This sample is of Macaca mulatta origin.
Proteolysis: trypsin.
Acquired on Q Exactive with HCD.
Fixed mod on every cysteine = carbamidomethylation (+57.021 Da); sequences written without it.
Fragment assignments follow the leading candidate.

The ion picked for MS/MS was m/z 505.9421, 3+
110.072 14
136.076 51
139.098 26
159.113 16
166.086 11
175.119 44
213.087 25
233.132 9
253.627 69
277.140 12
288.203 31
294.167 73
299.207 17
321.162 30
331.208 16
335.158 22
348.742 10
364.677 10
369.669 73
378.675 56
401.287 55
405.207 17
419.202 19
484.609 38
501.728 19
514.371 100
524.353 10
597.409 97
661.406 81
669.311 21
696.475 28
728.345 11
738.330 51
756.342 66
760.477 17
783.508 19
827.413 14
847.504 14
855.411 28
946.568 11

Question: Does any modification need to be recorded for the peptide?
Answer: Yes, specifically oxidation on M8.

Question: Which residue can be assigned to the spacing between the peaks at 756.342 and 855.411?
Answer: The gap equals 99.069 and corresponds to valine (V), which has a residue mass of 99.068.

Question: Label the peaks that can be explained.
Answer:
110.072 → imm H
136.076 → imm Y
175.119 → y1
213.087 → int PD
253.627 → b4++
277.140 → b2-NH3
288.203 → y2
294.167 → b2
299.207 → y5-CH4SO++
331.208 → y5++
335.158 → b5++
369.669 → b6-H2O++
378.675 → b6++
401.287 → y3
419.202 → b7-H2O++
484.609 → precursor-CH4SO+++
501.728 → b8++
514.371 → y4
597.409 → y5-CH4SO
661.406 → y5
669.311 → b5
696.475 → y6-CH4SO
728.345 → a6
738.330 → b6-H2O
756.342 → b6
760.477 → y6
783.508 → y7-CH4SO
827.413 → a7
847.504 → y7
855.411 → b7
946.568 → y8-CH4SO

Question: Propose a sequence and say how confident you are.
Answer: RHPDYSVM[+15.9949]LLLR (secure, 99%)

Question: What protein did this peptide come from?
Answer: Albumin (ALB, Q28522), residues 353 to 364; the same sequence is also encoded elsewhere (other genes: 1).

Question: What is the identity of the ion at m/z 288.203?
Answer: Assignment for m/z 288.203: y2, i.e. the last 2 residues (LR), charge 1+.